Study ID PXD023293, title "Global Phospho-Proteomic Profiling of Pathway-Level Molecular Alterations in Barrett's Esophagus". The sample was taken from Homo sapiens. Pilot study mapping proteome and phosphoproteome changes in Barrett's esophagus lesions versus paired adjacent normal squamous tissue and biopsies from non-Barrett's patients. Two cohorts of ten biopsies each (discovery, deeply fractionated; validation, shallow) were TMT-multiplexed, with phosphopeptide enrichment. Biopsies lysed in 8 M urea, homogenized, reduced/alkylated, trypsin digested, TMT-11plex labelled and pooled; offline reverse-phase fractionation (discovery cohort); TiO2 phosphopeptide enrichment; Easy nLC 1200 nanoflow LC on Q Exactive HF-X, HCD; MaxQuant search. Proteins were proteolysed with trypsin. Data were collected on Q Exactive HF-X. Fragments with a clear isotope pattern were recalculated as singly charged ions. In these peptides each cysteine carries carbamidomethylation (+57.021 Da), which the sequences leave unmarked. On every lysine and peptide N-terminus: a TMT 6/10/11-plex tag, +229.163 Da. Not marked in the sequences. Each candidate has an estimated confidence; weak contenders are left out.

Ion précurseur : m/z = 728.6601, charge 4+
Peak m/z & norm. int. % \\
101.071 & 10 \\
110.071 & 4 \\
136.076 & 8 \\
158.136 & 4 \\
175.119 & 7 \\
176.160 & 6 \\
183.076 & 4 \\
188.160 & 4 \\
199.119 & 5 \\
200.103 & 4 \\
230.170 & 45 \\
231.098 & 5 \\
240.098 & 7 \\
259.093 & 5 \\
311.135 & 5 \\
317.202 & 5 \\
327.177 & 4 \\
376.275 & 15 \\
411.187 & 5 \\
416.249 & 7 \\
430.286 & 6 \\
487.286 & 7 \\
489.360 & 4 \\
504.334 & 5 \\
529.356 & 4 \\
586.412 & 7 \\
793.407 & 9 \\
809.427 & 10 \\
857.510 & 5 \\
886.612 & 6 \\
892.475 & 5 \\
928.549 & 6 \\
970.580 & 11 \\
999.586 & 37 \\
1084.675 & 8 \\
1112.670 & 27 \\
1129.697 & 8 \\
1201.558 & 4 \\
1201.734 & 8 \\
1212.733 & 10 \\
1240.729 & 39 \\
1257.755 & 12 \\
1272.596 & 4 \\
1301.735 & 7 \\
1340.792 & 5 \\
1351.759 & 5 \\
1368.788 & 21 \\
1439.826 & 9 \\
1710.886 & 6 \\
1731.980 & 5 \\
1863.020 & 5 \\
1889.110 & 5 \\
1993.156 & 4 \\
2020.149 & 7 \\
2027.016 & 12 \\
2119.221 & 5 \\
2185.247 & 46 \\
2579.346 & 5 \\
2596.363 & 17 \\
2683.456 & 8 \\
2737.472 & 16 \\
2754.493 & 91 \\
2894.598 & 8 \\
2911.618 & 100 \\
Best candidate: SLVKWESENKMVCEQK
Assignment confidence: 90%
Could also be: none
Elemental formula: C117[13C]16H219N27[15N]4O36S2
Theoretical neutral mass: 2910.6119 Da
Precursor error: -0.2 ppm
Share of listed intensity explained: 31%
Bonds covered: 10 of 15
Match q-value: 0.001
Organism: Homo sapiens
Precursor neutral mass: 2910.611 Da
Ions assigned:
immonium Q	101.071
whole tag	230.170
b(1)	317.202
y(1)	376.275
b(2)	430.286
y(2)	504.334
b(3)	529.356
y(4)	793.407
b(4)	886.612
y(5)	892.475
b(6)	1201.734
y(10)	1710.886
b(10)	1889.110
b(11)	2020.149
b(12)	2119.221
p	2911.618